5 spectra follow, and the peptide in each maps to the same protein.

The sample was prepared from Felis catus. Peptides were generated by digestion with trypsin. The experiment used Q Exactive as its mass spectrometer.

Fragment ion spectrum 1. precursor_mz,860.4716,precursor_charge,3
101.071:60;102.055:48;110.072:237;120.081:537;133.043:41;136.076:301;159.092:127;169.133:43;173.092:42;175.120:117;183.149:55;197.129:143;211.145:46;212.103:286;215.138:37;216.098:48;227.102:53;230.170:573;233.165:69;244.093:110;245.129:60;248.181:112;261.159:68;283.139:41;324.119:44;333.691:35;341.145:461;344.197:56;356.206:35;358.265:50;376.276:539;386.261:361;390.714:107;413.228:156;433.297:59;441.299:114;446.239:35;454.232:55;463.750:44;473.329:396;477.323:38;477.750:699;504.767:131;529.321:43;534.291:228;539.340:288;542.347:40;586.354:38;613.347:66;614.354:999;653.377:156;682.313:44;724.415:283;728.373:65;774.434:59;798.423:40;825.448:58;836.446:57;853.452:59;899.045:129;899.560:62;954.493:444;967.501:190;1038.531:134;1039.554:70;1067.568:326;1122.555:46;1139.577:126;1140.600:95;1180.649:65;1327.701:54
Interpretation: [TMT6plex]-GVPMPNELIFITANEANYK[TMT6plex]
Confidence: near certain, 99%
Peak annotations: 102.055 is E immonium; 120.081 is F immonium; 136.076 is Y immonium; 169.133 is internal VP-28; 173.092 is internal TA; 197.129 is internal VP; 212.103 is internal PN; 215.138 is internal IT; 216.098 is internal NE-28; 230.170 is intact tag; 233.165 is internal IF-28; 244.093 is internal NE; 261.159 is internal IF; 341.145 is internal PNE; 358.265 is a2; 376.276 is y1; 386.261 is b2; 539.340 is y2; 586.354 is a4; 614.354 is b4; 653.377 is y3; 724.415 is y4; 825.448 is b6; 836.446 is y5-17; 853.452 is y5; 954.493 is b7; 967.501 is y6; 1038.531 is y7; 1067.568 is b8; 1122.555 is y8-17; 1139.577 is y8; 1180.649 is b9

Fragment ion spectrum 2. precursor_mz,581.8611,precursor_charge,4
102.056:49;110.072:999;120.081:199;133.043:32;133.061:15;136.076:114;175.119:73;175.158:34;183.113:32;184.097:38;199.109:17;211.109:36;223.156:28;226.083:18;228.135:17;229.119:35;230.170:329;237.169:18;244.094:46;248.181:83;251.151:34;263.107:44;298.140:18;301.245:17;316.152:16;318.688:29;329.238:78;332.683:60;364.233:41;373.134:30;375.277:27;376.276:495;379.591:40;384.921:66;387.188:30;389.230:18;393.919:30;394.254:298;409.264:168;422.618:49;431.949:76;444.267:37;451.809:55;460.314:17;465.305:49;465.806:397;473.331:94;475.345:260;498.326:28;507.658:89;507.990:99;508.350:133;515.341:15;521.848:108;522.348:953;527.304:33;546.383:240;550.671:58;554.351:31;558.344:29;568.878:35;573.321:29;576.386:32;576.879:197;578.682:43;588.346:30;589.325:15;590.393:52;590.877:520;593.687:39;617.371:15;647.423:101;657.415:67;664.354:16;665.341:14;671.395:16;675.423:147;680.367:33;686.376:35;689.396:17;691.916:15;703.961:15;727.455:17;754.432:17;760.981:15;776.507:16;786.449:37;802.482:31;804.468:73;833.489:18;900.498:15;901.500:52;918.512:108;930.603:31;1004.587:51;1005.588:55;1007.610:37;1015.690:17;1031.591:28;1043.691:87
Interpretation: [TMT6plex]-TK[TMT6plex]ELLHLLNEEAVK[TMT6plex]
Confidence: near certain, 99%
Peak annotations: 102.056 is E immonium; 110.072 is H immonium; 223.156 is internal LH-28; 226.083 is internal NE-18; 228.135 is internal LN; 230.170 is intact tag; 244.094 is internal NE; 251.151 is internal LH; 364.233 is internal LLH; 373.134 is internal NEE; 376.276 is y1; 394.254 is b6^3; 409.264 is b3^2; 431.949 is b7^3; 465.806 is b4^2; 475.345 is y2; 507.658 is b9^3; 507.990 is b9^3+i; 522.348 is b5^2; 546.383 is y3; 550.671 is b10^3; 590.877 is b6^2; 593.687 is b11^3; 617.371 is b12^3; 647.423 is b7^2; 657.415 is y4-18; 675.423 is y4; 689.396 is y10-17^2; 703.961 is b8^2; 760.981 is b9^2; 786.449 is y5-18; 804.468 is y5; 900.498 is y6-18; 918.512 is y6; 930.603 is b4; 1015.690 is a5; 1031.591 is y7; 1043.691 is b5

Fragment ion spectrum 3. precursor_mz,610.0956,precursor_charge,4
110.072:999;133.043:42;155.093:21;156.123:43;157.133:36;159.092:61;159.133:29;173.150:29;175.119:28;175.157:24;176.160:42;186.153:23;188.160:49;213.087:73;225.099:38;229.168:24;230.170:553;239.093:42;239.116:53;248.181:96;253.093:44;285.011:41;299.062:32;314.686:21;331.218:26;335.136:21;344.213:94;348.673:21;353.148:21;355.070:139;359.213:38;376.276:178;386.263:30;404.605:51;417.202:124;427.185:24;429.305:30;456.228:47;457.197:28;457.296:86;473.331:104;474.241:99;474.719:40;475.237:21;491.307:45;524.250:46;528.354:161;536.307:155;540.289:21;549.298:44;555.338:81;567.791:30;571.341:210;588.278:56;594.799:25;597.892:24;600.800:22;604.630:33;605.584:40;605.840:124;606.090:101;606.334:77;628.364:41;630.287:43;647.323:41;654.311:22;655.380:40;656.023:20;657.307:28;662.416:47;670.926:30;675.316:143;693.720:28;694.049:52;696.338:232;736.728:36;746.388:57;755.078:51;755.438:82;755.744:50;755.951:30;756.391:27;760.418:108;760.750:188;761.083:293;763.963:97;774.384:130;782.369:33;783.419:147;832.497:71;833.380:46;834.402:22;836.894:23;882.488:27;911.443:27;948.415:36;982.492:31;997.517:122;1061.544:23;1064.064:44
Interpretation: [TMT6plex]-EDNSVHWERPQK[TMT6plex]PK[TMT6plex]
Confidence: near certain, 99%
Peak annotations: 110.072 is H immonium; 159.092 is W immonium; 230.170 is intact tag; 331.218 is a1; 359.213 is b1; 376.276 is y1; 404.605 is y6^3; 456.228 is b6^2; 473.331 is y2; 474.241 is b2; 528.354 is y5^2; 555.338 is y9^3; 588.278 is b3; 597.892 is y6-17^2; 605.584 is parent-18^4; 605.840 is parent-17^4; 606.090 is parent-17^4+i; 647.323 is a4; 655.380 is y12^3; 657.307 is b4-18; 662.416 is y7-17^2; 670.926 is y7^2; 675.316 is b4; 693.720 is y13^3; 694.049 is y13^3+i; 746.388 is a5; 763.963 is y8^2; 774.384 is b5; 832.497 is y9^2; 911.443 is b6
Looks chimeric with: [TMT6plex]-NINPDVDHC[Carbamidomethyl]C[Carbamidomethyl]K[TMT6plex] (3+), giving 457.296 is b2; 536.307 is y2; 571.341 is b3; 696.338 is y3; 783.419 is b5; 882.488 is b6; 997.517 is b7

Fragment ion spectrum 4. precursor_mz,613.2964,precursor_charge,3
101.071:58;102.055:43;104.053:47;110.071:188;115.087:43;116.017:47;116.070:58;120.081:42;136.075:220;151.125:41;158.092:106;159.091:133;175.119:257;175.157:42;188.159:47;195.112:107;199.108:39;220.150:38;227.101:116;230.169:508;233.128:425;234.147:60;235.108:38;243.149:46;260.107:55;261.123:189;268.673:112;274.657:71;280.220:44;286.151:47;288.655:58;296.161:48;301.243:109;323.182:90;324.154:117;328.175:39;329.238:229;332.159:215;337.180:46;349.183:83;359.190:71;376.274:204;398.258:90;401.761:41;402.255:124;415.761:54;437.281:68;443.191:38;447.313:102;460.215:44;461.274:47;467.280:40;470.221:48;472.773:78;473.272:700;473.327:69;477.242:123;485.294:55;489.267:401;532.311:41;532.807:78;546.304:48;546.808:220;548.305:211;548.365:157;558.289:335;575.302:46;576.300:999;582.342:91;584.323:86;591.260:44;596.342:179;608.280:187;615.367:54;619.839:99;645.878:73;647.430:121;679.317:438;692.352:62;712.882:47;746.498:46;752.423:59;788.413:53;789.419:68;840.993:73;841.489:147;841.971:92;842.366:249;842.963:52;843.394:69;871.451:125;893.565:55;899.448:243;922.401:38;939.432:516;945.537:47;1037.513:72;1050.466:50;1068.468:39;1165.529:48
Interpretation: [TMT6plex]-VC[Carbamidomethyl]SPPEPYAMQSSR
Confidence: near certain, 99%
Peak annotations: 101.071 is Q immonium; 102.055 is E immonium; 104.053 is M immonium; 136.075 is Y immonium; 158.092 is y1-17; 175.119 is y1; 195.112 is internal PP; 199.108 is internal PE-28; 227.101 is internal PE; 230.169 is intact tag; 233.128 is internal PY-28; 235.108 is internal YA; 260.107 is internal MQ; 261.123 is internal PY; 301.243 is a1; 324.154 is internal PPE; 329.238 is b1; 332.159 is y3-17; 349.183 is y3; 460.215 is y4-17; 461.274 is a2; 470.221 is y8^2; 477.242 is y4; 489.267 is b2; 548.305 is a3; 558.289 is b3-18; 576.300 is b3; 591.260 is y5-17; 608.280 is y5; 679.317 is y6; 871.451 is a6; 899.448 is b6; 922.401 is y8-17; 939.432 is y8; 1050.466 is y9-18; 1068.468 is y9; 1165.529 is y10
Looks chimeric with: [TMT6plex]-K[TMT6plex]NEDFVVTAK[TMT6plex] (3+), giving 376.274 is y1; 447.313 is y2; 647.430 is y4; 746.498 is y5; 893.565 is y6; 945.537 is b4

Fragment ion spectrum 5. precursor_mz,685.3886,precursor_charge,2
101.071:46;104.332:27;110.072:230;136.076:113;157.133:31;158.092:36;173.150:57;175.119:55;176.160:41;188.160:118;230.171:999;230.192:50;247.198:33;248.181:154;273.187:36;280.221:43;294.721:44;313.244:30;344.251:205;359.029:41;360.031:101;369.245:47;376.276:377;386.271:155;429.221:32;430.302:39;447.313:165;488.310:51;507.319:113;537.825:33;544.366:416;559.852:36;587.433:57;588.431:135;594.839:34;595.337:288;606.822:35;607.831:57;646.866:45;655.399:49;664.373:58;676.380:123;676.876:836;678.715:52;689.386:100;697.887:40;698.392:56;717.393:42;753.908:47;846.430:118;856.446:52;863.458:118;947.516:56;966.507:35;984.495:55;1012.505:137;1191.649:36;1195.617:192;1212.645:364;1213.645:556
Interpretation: [TMT6plex]-RQGYEMK[TMT6plex]
Confidence: very likely, 90%
Peak annotations: 101.071 is Q immonium; 136.076 is Y immonium; 230.171 is intact tag; 376.276 is y1; 386.271 is b1; 507.319 is y2; 676.380 is parent-18^2; 676.876 is parent-17^2; 717.393 is b4-17; 846.430 is b5-17; 856.446 is y5; 863.458 is b5; 984.495 is y6

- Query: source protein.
  Alpha-2-macroglobulin (A2M, A0ABI7YCN6).

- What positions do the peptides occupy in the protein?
  RQGYEMK (302-308), GVPMPNELIFITANEANYK (365-383), VCSPPEPYAMQSSR (679-692), TKELLHLLNEEAVK (1153-1166), EDNSVHWERPQKPK (1167-1180).

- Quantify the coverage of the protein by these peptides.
  68 out of 1464 residues (5%).